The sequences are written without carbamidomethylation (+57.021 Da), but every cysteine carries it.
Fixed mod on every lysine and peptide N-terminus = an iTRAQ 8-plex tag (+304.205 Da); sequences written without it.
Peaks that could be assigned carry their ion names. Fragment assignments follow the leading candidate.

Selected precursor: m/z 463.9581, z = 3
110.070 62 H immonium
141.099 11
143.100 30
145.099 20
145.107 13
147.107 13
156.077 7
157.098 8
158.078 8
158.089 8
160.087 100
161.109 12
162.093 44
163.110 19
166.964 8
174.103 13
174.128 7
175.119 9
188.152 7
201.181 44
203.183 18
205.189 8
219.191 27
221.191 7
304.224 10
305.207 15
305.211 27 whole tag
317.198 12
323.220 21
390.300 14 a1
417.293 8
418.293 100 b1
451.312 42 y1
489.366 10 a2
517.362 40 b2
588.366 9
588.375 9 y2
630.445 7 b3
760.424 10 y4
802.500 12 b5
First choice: LVIGDHK, very strong, 98%
Mods: only the fixed ones | Mass error: -5.5 ppm | Intensity explained: 39% | Bond coverage: 5 of 6 | Measured neutral mass: 1388.852 Da | Order not fixed by the main ion series: G4-D5

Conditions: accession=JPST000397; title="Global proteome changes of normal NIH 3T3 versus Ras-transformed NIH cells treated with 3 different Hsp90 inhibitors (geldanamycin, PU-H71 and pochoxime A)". The sample is from Mus musculus. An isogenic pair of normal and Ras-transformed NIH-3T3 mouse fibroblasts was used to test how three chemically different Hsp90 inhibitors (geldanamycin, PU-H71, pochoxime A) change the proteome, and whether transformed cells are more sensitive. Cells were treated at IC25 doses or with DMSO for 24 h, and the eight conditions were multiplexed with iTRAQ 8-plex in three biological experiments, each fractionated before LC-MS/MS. Experimental condition: material: cultured fibroblast cells; time: 24 h treatment; medium: DMEM with 10% fetal bovine serum; mixed in run: normal NIH-3T3 and Ras-transformed NIH-3T3 cells treated with vehicle (DMSO), geldanamycin, PU-H71 or pochoxime A. Protease for the digest: trypsin. The instrument used was TripleTOF 5600.